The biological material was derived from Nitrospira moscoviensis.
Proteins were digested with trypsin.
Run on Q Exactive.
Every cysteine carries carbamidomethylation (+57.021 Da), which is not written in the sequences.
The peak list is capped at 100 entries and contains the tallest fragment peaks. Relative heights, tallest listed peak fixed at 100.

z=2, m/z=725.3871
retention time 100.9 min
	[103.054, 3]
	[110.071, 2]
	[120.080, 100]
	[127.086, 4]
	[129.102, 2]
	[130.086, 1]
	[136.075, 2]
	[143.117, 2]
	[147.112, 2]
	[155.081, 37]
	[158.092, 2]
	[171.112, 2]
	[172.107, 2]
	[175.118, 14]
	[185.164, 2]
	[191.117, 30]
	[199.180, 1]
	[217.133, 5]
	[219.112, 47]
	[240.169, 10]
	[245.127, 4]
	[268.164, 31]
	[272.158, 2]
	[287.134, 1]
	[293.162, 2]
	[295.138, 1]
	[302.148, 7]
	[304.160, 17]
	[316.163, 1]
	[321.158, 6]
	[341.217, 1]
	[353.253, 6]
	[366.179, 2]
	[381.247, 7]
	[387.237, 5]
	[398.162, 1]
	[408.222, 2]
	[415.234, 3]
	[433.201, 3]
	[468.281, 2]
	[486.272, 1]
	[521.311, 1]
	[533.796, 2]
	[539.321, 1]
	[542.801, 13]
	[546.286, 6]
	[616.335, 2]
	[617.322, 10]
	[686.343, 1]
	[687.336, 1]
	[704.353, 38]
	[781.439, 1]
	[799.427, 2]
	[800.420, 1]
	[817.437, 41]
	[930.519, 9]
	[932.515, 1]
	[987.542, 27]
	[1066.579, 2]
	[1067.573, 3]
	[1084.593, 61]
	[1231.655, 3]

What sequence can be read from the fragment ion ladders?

Precursor m/z 725.3871 at 2+ works out to 1448.760 Da neutral mass.

y series from the C-terminal end, starting value H2O + H+ (19.018):
y1 175.118: +156.100 = R
y2 304.160: +129.042 = E
y3 433.201: +129.041 = E
y4 546.286: +113.085 = L/I
y5 617.322: +71.036 = A
y6 704.353: +87.031 = S
y7 817.437: +113.084 = L/I
y8 930.519: +113.082 = L/I
y9 987.542: +57.023 = G
y10 1084.593: +97.051 = P
y11 1231.655: +147.062 = F
Whole peptide (MH+) minus the last y ion: 218.11 = perhaps A + F (order unknown)

b series (read from the N-terminus; start 1.007, a proton):
b2 219.112: +218.105 = perhaps A + F (order unknown)
b3 366.179: +147.067 = F

What the steps support is {218.105}FPGLLSALEER; they leave the rest open. Each L may be isoleucine.

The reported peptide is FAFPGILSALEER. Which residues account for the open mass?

FA accounts for the 218.105 gap (calc. 218.106).
The whole peptide comes to 1448.766 Da, against 1448.760 measured.

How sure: 99%
Ion assignments:
y1: 175.118
y2: 304.160
y3: 433.201
y4: 546.286
y5: 617.322
y6: 704.353
y7: 817.437
y8: 930.519
y9: 987.542
y10: 1084.593
y10²⁺: 542.801
y11: 1231.655
y11²⁺: 616.335
b2: 219.112
b3: 366.179
y1-NH3: 158.092
y2-NH3: 287.134
y6-H2O: 686.343
y7-H2O: 799.427
y10-H2O: 1066.579
y10-NH3: 1067.573
y10-H2O²⁺: 533.796
a2: 191.117
internal-PG-CO: 127.086
internal-GI-CO: 143.117
internal-PG: 155.081
internal-GI: 171.112
internal-FP-CO: 217.133
internal-FP: 245.127
internal-PGI: 268.164
internal-LSA: 272.158
internal-FPG: 302.148
internal-AFP: 316.163
internal-PGIL: 381.247
internal-FPGI: 415.234
internal-PGILS: 468.281
imm. F: 120.080